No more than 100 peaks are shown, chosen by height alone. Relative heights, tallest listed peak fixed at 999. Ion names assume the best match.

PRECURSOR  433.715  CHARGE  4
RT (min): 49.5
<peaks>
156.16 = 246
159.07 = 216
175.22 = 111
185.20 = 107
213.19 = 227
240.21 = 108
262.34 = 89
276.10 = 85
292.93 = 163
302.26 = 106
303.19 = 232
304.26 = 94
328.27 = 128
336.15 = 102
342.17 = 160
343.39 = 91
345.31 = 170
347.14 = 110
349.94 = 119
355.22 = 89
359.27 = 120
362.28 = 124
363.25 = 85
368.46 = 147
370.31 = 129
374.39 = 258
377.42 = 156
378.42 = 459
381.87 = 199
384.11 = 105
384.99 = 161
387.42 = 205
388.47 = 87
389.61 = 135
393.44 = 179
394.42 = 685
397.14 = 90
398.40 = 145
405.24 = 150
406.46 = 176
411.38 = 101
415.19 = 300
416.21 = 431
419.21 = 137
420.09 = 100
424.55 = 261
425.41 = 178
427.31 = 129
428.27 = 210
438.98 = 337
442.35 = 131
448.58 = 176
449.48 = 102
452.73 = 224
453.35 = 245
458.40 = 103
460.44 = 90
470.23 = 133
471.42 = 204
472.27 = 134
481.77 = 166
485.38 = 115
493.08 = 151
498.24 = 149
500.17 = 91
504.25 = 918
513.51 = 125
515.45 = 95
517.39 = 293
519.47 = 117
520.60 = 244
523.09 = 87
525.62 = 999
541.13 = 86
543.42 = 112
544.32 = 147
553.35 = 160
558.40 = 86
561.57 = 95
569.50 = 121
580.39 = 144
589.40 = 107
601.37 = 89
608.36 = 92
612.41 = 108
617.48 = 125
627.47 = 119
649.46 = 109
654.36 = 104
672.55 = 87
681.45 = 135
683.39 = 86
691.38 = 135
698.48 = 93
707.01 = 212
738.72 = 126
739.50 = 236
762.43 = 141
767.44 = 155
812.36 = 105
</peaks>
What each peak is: y1 (156.16) | b2 (159.07) | y2 (303.19) | y3 (416.21) | y8 2+ (481.77) | b5 (500.17) | y9 2+ (517.39) | y14 3+ (525.62) | y4 (544.32) | y12 2+ or b7-H2O (681.45) | y5 (691.38) | y6 (762.43)
Candidates, best first: {"SAPDEKAAAEAM(ox)KIFH": "99%"}
PTMs: oxidation on M12
Chemical formula: C75H118N20O25S
Matched intensity: 19%
Bonds covered: 10 of 15
Residues the ladder does not order: S1-A2, P3-E5, K6-A7, A9-E10

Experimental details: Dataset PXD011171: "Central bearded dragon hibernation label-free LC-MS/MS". The biological source of the sample is Pogona vitticeps. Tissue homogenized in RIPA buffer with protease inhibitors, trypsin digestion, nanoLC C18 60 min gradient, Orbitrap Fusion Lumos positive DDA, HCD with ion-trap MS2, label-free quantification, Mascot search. Proteins were subjected to digestion with trypsin. Tandem mass spectra were obtained on Orbitrap Fusion Lumos. Fragment m/z values are accurate only to about 0.5.